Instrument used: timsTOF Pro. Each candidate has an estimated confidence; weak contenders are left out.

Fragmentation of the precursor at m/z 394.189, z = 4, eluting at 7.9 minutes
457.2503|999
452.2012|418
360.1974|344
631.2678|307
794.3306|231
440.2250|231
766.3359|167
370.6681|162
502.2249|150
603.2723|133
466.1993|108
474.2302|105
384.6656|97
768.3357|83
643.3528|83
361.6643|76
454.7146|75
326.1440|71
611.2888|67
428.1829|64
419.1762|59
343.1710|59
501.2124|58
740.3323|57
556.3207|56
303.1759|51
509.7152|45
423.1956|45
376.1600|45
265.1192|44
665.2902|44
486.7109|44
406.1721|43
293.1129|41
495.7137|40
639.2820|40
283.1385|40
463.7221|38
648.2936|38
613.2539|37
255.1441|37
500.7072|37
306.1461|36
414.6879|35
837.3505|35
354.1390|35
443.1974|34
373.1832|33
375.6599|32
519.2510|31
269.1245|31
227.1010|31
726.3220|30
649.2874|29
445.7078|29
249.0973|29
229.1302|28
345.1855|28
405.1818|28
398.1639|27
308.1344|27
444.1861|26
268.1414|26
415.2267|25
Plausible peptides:
* YEERSEHSVPGQR (99%)
Elemental formula: C65H100N22O24
Calculated mass: 1572.7281 Da
Bond coverage: 8 of 12
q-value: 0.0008
Source protein: Vicilin-like (LOC101510695, A0A1S2Y087)
Species: Cicer arietinum
Neutral mass: 1572.727 Da
Residues whose order the peaks leave open: Y1-E2, E3-S5, Q12-R13
Explained peaks: 457.2503 [y4]; 360.1974 [y3]; 794.3306 [b6]; 440.2250 [y4-NH3]; 766.3359 [a6]; 502.2249 [int EERS]; 466.1993 [b7 2+]; 643.3528 [y6]; 343.1710 [y3-NH3]; 556.3207 [y5]; 303.1759 [y2]; 509.7152 [b8 2+]; 265.1192 [a2]; 665.2902 [b5]; 293.1129 [b2]; 283.1385 [int PGQ]; 500.7072 [b8-H2O 2+]; 354.1390 [int SEH]; 373.1832 [int ERS]; 229.1302 [y4 2+]